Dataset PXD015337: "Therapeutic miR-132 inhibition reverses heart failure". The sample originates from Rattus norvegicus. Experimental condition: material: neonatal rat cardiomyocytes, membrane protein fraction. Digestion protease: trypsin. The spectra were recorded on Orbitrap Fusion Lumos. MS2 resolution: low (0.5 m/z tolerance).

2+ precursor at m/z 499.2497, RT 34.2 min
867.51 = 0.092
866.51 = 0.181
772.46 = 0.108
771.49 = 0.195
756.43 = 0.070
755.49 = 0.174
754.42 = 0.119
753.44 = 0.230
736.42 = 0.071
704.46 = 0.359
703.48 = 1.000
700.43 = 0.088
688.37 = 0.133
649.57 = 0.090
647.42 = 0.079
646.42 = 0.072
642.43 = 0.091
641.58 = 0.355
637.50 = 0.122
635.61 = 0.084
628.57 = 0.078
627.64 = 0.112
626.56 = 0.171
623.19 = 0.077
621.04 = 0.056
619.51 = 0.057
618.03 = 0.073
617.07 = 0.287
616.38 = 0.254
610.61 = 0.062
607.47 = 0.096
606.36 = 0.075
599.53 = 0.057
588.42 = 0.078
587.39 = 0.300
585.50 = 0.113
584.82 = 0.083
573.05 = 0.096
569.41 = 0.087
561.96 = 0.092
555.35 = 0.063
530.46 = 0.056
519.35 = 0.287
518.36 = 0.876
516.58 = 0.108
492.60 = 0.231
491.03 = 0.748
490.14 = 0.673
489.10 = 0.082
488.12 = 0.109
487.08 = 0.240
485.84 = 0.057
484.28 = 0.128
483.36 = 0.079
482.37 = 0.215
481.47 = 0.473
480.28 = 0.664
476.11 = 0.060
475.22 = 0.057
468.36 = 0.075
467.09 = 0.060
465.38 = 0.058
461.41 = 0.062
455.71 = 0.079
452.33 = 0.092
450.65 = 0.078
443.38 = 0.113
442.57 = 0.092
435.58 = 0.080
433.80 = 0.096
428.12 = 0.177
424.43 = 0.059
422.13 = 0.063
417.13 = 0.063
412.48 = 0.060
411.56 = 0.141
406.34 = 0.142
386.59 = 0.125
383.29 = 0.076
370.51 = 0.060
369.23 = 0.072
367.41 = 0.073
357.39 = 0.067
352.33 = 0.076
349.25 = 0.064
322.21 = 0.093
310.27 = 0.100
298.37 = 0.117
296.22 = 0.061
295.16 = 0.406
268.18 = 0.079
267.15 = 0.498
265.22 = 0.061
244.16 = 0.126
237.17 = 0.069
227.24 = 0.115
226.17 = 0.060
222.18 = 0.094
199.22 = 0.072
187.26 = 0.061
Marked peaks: 322.21 y2 +FR | 518.36 y4 +PV | 646.42 y5 +Q | 703.48 y6 +G | 866.51 y7 +Y | 433.80 y7^2+ | 295.16 b2 +MY | 480.28 b4 +GQ | 267.15 a2 | 490.14 precursor-18^2+ | 519.35 y4 isotope | 704.46 y6 isotope | 867.51 y7 isotope
Putative peptide: MYGQPVFR, 0.98
Chemical formula: C46H68N12O11S
Monoisotopic mass: 996.4851 Da
Cleavages seen: 5 of 7
Neutral mass: 996.485 Da
Stretches of unproven order: P5-V6, F7-R8